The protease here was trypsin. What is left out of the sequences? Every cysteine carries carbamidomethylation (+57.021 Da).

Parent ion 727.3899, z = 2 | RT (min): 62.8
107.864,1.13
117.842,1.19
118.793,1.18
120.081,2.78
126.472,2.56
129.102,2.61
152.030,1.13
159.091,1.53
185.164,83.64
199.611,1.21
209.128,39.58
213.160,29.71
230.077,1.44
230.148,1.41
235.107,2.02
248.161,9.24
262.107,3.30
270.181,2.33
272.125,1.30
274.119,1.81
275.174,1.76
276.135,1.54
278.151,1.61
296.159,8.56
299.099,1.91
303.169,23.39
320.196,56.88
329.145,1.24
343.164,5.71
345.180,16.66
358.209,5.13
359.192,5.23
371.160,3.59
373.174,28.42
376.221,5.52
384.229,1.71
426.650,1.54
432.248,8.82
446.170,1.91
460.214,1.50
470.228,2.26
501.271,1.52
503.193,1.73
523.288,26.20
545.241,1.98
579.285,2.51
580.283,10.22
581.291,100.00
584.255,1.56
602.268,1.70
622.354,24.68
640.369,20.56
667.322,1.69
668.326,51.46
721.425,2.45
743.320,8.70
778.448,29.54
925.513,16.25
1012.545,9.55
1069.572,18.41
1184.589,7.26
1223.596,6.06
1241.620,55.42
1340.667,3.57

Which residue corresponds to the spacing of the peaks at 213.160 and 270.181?
The interval measures 57.021 and matches glycine (G), residue mass 57.021.

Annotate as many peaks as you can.
185.16 a2; 1241.62 y12; 213.16 b2; 778.45 y7; 523.29 y4; 622.35 y5; 1069.57 y10; 925.51 y8; 1012.55 y9; 248.16 y2; 1184.59 y11; 1223.60 y12-H2O; 376.22 y3; 359.19 y3-NH3; 358.21 y3-H2O; 1340.67 y13; 120.08 imm F; 129.10 y1-H2O; 721.43 y6; 270.18 b3; 235.11 int. SF; 276.14 int. FQ; 230.08 int. GN(deam)G; 230.15 y2-H2O; 272.13 int. VGN(deam); 329.15 int. VGN(deam)G

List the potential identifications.
IVGN(deam)GSFGVVFQTK
Probability correct: 99%
Competing matches: none

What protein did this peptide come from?
Protein kinase domain-containing protein (SMACR_04408, A0A8S8ZN98), residues 40 to 53.

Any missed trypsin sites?
No missed cleavages.